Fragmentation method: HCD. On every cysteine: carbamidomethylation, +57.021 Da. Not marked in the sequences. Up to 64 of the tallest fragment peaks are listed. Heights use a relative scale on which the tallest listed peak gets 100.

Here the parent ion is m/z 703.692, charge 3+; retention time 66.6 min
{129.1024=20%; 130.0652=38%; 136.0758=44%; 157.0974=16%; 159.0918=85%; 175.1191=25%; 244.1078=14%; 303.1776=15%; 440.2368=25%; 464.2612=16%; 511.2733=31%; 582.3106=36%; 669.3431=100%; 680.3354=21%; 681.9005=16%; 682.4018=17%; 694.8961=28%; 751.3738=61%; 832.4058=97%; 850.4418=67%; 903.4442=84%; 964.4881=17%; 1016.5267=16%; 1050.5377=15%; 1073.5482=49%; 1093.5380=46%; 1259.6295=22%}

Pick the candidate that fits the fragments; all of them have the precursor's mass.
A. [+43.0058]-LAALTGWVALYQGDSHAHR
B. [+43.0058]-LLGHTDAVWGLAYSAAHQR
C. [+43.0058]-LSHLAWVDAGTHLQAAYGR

Pick B, [+43.0058]-LLGHTDAVWGLAYSAAHQR.

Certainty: 0.99
What each peak is:
  129.1024 a1
  136.0758 immonium Y
  157.0974 b1
  159.0918 immonium W
  175.1191 y1
  244.1078 internal-WG
  303.1776 y2
  440.2368 y3
  464.2612 b4
  511.2733 y4
  582.3106 y5
  669.3431 y6
  680.3354 b6
  751.3738 b7
  832.4058 y7
  850.4418 b8
  903.4442 y8
  1016.5267 y9
  1073.5482 y10
  1093.5380 b10
  1259.6295 y11